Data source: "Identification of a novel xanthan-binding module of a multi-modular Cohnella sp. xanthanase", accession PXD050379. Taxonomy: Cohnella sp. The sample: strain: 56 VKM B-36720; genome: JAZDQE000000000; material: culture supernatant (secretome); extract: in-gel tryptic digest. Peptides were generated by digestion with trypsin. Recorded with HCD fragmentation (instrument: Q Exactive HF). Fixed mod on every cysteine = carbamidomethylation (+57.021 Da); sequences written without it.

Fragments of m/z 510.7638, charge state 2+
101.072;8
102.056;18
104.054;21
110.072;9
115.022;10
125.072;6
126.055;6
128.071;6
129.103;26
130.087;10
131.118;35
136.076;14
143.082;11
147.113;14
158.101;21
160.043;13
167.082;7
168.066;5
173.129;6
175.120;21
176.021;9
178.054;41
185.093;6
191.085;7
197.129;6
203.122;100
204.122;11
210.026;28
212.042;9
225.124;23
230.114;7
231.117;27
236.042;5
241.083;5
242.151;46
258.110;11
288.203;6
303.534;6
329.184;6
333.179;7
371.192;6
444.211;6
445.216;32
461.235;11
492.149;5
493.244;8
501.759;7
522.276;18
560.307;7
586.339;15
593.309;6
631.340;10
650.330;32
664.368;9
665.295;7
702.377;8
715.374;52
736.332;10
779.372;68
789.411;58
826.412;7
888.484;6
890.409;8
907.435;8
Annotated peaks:
y1 +R 175.120
y2 +L 288.203
y4 +SM[+15.9949] 522.276
y5 +A 593.309
y6 +G 650.330
y7 +E 779.372
y8 +Q 907.435
b2 +IQ 242.151
b3 +E 371.192
y7-CH4SO 715.374
y8-NH3 890.409
y8-H2O²⁺ 445.216
b2-NH3 225.124
prec-H2O²⁺ 501.759
EGA internal 258.110
imm(Q) 101.072
imm(E) 102.056
imm(M) 104.054
Proposed sequence: IQEGASM[+15.9949]LR
Confidence: 99%
Alternative assignments: -
Elemental formula: C41H73N13O15S
Calculated mass: 1019.5070 Da
Matched intensity: 38%
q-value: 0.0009
Order not shown by the fragments: S6-M7